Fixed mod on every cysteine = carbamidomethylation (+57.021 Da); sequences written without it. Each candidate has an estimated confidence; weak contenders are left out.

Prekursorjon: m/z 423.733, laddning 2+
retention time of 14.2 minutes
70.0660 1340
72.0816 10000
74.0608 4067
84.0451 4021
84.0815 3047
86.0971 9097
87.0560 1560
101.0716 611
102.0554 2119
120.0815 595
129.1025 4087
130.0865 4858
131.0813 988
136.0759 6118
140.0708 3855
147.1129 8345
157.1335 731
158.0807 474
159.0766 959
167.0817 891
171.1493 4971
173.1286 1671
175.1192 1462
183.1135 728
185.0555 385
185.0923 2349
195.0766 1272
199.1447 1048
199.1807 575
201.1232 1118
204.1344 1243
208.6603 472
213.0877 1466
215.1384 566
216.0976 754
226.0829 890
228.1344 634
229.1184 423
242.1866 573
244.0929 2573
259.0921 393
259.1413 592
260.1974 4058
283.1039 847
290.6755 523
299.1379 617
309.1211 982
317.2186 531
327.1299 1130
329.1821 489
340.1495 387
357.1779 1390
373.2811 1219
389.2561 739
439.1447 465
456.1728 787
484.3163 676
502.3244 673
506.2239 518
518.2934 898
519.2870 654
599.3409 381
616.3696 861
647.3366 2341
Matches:
  ETNELLK 90%
Modified residues: none
Monoisotopic mass: 845.4494 Da
Intensity explained: 47%
Fragment assignments:
* 147.1129 = y1
* 260.1974 = y2
* 373.2811 = y3
* 502.3244 = y4
* 616.3696 = y5
* 129.1025 = y1-H2O
* 130.0865 = y1-NH3
* 242.1866 = y2-H2O
* 484.3163 = y4-H2O
* 599.3409 = y5-NH3
* 213.0877 = b2-H2O
* 327.1299 = b3-H2O
* 456.1728 = b4-H2O
* 102.0554 = a1
* 357.1779 = int. NEL
* 74.0608 = Imm-T
* 84.0451 = Imm-E-H2O
* 84.0815 = Imm-K-NH3
* 86.0971 = Imm-L/I
* 87.0560 = Imm-N

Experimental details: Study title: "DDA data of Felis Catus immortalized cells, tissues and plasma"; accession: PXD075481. In terms of species, the sample is from Felis catus. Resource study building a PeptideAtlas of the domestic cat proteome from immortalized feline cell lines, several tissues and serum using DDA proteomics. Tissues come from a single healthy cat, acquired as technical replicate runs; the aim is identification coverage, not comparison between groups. Sample details: material: brain tissue; health: healthy. Digestion was done with trypsin. The measurements used Q Exactive HF as the mass spectrometer and HCD for fragmentation.